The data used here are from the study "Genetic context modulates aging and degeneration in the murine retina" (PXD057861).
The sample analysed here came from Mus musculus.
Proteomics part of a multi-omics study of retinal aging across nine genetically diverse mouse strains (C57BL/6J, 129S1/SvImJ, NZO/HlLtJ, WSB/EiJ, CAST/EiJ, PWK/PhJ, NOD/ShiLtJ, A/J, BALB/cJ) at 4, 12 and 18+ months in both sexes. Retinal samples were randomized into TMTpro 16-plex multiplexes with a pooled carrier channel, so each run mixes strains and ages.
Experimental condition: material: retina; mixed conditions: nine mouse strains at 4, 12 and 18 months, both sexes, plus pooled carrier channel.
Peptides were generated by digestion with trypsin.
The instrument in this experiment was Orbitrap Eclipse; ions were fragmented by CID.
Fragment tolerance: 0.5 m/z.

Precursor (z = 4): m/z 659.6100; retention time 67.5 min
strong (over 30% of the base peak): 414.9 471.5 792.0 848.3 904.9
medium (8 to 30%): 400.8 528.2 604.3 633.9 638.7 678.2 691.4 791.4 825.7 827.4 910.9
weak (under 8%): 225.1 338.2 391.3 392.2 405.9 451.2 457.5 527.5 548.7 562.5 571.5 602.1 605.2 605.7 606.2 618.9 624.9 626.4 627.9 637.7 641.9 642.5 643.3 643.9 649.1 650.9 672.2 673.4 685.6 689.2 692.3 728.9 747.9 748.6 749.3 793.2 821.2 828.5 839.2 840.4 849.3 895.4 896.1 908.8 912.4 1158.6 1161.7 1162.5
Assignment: [+304.2071]-SPDSHLLSLDSNK[+304.2071]IESER
Match probability: 99%
Lower-ranked matches: -
Calculated mass: 2634.4110 Da; Cleavages seen: 9 of 17; Source protein: Interphotoreceptor matrix proteoglycan 1 (Impg1, Q8R1W8); Neutral mass: 2634.411 Da; Residues whose order the peaks leave open: P2-D3, S4-H5, S11-E15, S16-R18
Marked peaks: 391.3 = y3; 392.2 = b1; 414.9 = b5^2; 471.5 = b6^2; 528.2 = y11^3 or b7^2; 571.5 = b8^2; 604.3 = b3; 605.2 = b3 13C; 627.9 = b9^2; 633.9 = y8^2; 678.2 = y15^3; 685.6 = b10^2; 691.4 = y9^2 or b4; 747.9 = y10^2; 791.4 = y11^2; 848.3 = y12^2; 904.9 = y13^2; 1161.7 = y7-H2O; 1162.5 = y7-H2O 13C